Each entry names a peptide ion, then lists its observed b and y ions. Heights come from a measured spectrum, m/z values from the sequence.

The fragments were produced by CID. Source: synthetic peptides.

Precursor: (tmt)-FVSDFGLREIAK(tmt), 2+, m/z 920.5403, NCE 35
581.86:100(y8^2+)  678.37:78(b4)  1162.71:77(y8)  1464.80:20(b11)  1463.84:18(y11)  376.28:16(y1)
1364.77:13(y10)  732.42:12(y11^2+)  377.24:11(b1)  689.44:10(y4)  1280.68:10(b9)  447.31:9(y2)
560.40:8(y3)  1015.65:8(y7)  476.31:7(b2)  845.54:7(y5)  882.46:7(b6)  1393.77:7(b10)
995.54:6(b7)  1151.64:6(b8)  563.34:5(b3)  825.43:5(b5)  639.37:3(y9^2+)  682.89:3(y10^2+)
697.39:3(b10^2+)  1277.74:3(y9)  958.62:2(y6)

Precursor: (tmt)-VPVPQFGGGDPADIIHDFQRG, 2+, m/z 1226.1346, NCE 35
1268.64:100(y11)  1183.63:67(b10)  985.52:35(y8)  963.96:31(y18^2+)  1062.02:24(y20^2+)  1466.75:14(b13)
507.27:12(y4)  1926.91:12(y18)  525.36:11(b3)  759.35:9(y6)  872.44:7(y7)  1188.62:5(b20^2+)
1554.73:5(y15)  1945.00:5(b17)  622.41:4(b4)  954.56:4(b7)  1100.55:4(y9)  897.54:3(b6)
1068.60:3(b9)  1701.80:3(y16)  426.29:2(b2)  750.47:2(b5)  851.40:2(y16^2+)  1013.49:2(y19^2+)
1383.67:2(y12)  1497.71:2(y14)  1579.83:2(b14)  1692.92:2(b15)  1829.97:2(b16)  915.43:1(y17^2+)
1011.58:1(b8)  1110.57:1(b19^2+)  1171.59:1(y10)  1440.69:1(y13)

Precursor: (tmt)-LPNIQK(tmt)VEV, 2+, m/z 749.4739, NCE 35
1155.69:100(y8)  343.25:39(b1)  690.93:38(b8^2+)  576.88:26(b6^2+)  626.41:20(b7^2+)  578.35:12(y8^2+)
831.51:9(y5)  703.46:8(y4)  667.43:6(b4)  795.49:5(b5)  944.60:5(y6)  554.35:4(b3)
1058.64:3(y7)

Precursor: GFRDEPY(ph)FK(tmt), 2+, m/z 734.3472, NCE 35
863.43:100(y4)  605.27:78(b5)  476.23:32(b4)  702.32:32(b6)  376.28:19(y1)  473.18:11(b7^2+)
632.30:11(y7^2+)  705.84:9(y8^2+)  1092.42:7(b8)  361.20:5(b3)  523.34:5(y2)  1107.50:5(y6)
432.22:4(y4^2+)  766.37:4(y3)  992.47:3(y5)  546.71:2(b8^2+)  945.35:2(b7)

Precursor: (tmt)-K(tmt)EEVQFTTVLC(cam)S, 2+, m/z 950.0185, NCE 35
817.48:100(b10^2+)  760.94:88(b9^2+)  897.50:67(b11^2+)  711.41:55(b8^2+)  660.88:24(b7^2+)  610.36:15(b6^2+)
845.51:11(b3)  1072.64:9(b5)  1219.71:8(b6)  1520.87:8(b9)  680.33:7(y6)  1320.76:7(b7)
1633.96:6(b10)  1421.80:5(b8)  587.43:3(b1)  716.47:3(b2)  379.16:2(y3)  827.40:2(y7)
1312.61:1(y11)

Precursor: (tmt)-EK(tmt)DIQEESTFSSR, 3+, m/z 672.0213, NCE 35
416.25:100(b3^2+)  601.35:34(b6^2+)  1183.56:34(y10)  665.87:29(b7^2+)  536.82:26(b5^2+)  920.47:18(b12^2+)
684.33:16(y6)  813.37:15(y7)  942.42:13(y8)  472.79:12(b4^2+)  828.43:12(y12^2+)  709.38:10(b8^2+)
1070.47:9(y9)  359.21:5(b1)  649.80:5(y11^2+)  759.91:5(b9^2+)  831.50:5(b3)  833.44:5(b10^2+)
876.96:5(b11^2+)  358.74:4(b2^2+)  597.30:4(y5)  944.58:4(b4)  496.25:3(y4)  349.18:2(y3)
592.28:2(y10^2+)  1072.64:2(b5)  1298.59:2(y11)  407.19:1(y7^2+)